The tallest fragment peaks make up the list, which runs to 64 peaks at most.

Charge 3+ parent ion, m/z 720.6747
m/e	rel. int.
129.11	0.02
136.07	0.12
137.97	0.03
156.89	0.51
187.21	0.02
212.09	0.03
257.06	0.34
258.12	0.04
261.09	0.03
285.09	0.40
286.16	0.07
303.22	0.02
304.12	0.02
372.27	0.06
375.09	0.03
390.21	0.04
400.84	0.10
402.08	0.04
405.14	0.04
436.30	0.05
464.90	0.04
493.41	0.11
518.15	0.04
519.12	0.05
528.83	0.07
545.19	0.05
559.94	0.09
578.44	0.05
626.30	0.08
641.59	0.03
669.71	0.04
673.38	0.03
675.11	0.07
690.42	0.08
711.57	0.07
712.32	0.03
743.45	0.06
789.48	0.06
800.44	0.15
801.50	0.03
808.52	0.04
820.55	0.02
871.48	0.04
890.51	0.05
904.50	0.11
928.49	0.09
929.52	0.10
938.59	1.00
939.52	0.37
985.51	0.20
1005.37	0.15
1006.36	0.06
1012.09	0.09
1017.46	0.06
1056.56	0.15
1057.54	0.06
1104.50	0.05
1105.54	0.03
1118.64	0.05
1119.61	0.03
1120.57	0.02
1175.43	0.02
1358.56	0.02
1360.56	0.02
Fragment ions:
y2+ 303.22
y4+ 518.15
y6+ 743.45
y6++ 372.27
y7+ 800.44
y7++ 400.84
y8+ 871.48
y8++ 436.30
y9+ 928.49
y9++ 464.90
y10+ 985.51
y10++ 493.41
y11+ 1056.56
y11++ 528.83
y12++ 578.44
y16++ 808.52
y18++ 938.59
y19++ 1012.09
b2+ 285.09
b4+ 545.19
b8+ 1005.37
b9+ 1104.50
b10+ 1175.43
b13+ 1360.56
b18++ 929.52
y1-H2O+ 129.11
a2+ 257.06
imm. Y 136.07
y7+ iso1 801.50
b8+ iso1 1006.36
y11+ iso1 1057.54
b9+ iso1 1105.54
Proposed sequence: HFPYEESDVAGGAGPQSQRK
Reliability: almost certain
Formula: C93H138N28O32; Calculated monoisotopic mass: 2159.0032 Da; Precursor error: -0.4 ppm; Share of listed intensity explained: 63%; Bonds covered: 12 of 19; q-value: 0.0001; From protein: Myotubularin-related protein 13 (Sbf2, E9PXF8); Position in protein: 1626-1645; Taxon: Mus musculus; Order not shown by the fragments: P3-Y4, E5-D8, P15-Q16, S17-Q18, R19-K20

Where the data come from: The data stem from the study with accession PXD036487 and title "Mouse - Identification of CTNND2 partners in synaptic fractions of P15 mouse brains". Organism(s): Mus musculus. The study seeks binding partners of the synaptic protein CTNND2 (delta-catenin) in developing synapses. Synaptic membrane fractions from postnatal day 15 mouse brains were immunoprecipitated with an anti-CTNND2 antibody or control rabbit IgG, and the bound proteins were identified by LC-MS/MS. The proteins had been digested by trypsin. Data were collected with HCD fragmentation on Orbitrap Fusion. Low-resolution MS/MS; allow 0.5 m/z on fragment masses.